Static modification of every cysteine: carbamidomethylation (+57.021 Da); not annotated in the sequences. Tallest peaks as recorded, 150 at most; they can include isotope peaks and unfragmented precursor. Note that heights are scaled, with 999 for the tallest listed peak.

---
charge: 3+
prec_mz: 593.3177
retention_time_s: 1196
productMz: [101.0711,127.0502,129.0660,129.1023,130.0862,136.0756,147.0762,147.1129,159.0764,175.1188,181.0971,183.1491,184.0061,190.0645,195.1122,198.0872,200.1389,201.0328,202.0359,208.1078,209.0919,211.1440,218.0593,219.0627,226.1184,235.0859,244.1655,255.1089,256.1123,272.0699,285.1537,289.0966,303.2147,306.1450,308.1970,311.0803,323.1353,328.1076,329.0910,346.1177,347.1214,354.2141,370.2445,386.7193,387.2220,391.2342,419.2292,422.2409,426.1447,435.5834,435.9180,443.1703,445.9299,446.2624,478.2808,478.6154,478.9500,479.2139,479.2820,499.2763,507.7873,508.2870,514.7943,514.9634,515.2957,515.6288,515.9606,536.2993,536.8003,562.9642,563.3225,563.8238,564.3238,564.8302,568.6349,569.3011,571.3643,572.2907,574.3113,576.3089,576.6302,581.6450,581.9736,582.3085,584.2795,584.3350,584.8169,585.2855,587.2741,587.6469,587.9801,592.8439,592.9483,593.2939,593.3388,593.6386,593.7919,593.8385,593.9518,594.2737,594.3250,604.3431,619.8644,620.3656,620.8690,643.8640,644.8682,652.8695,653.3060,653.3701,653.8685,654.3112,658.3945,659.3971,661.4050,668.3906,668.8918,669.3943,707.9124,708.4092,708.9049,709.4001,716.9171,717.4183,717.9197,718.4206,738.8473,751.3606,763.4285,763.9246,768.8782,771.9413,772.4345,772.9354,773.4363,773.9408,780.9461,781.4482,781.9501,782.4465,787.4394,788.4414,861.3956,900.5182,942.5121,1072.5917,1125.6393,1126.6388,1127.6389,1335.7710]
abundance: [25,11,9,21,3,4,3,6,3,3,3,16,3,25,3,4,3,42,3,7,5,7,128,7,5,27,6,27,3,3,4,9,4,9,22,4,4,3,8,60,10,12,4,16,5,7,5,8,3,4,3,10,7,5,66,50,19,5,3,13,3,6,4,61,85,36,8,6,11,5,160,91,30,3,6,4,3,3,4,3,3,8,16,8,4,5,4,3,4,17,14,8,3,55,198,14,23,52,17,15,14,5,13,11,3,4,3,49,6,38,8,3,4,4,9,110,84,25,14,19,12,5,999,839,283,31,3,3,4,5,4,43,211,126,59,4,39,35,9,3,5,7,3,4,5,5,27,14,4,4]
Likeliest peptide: GCQPPLPGAKPGVSERK
Match probability: 90%
Modified residues: only the fixed ones
Molecular formula: C76H128N24O23S
Residues the ladder does not order: G8-A9, P11-E15
Fragment assignments: y14++ = 716.92; y14++ isotope = 717.42; y14++ 2nd isotope = 717.92; y7 = 772.43; y11++ = 563.32; b2 = 218.06; y13++ = 668.39; y11++ isotope = 563.82; y13++ isotope = 668.89; y14+++ = 478.28; b3 = 346.12; y7 isotope = 773.44; y14+++ isotope = 478.62; y15-H2O++ = 771.94; y15++ = 780.95; y15++ isotope = 781.45; y14++ 3rd isotope = 718.42; y11++ 2nd isotope = 564.32; y11 = 1125.64; y13++ 2nd isotope = 669.39; imm Q = 101.07; a2 = 190.06; int PPL = 308.20; y1-H2O = 129.10; y14-NH3++ = 708.41; y14+++ 2nd isotope = 478.95; parent-NH3+++ = 587.65; y7++ = 386.72; int PL-CO = 183.15; parent-NH3+++ isotope = 587.98; y14-H2O++ = 707.91; y11 isotope = 1126.64; y12++ = 619.86; y14-NH3++ isotope = 708.90; int PGAK = 354.21; y12++ isotope = 620.37; b3 isotope = 347.12; b4 = 443.17; int CQ = 289.10; int GA = 129.07; y15++ 2nd isotope = 781.95; b3-NH3 = 329.09; b2 isotope = 219.06; int PL = 211.14; int PGAKPG = 508.29; b6 = 653.31; y1 = 147.11; int QP = 226.12; y7++ isotope = 387.22; y14-NH3++ 2nd isotope = 709.40; y13 = 1335.77; y11 2nd isotope = 1127.64; y10++ = 514.79; y2 = 303.21; y8 = 900.52; y16+++ = 574.31; b3-H2O = 328.11; y15++ 3rd isotope = 782.45; y11++ 3rd isotope = 564.83; y14+++ 3rd isotope = 479.28; b6 isotope = 654.31; b4-NH3 = 426.14; y1-NH3 = 130.09; int PP = 195.11; b9-NH3 = 861.40; int AK = 200.14; y12++ 2nd isotope = 620.87

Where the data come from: Sample details: run type: standard. Fragment ions were generated by HCD. Source: synthetic peptides.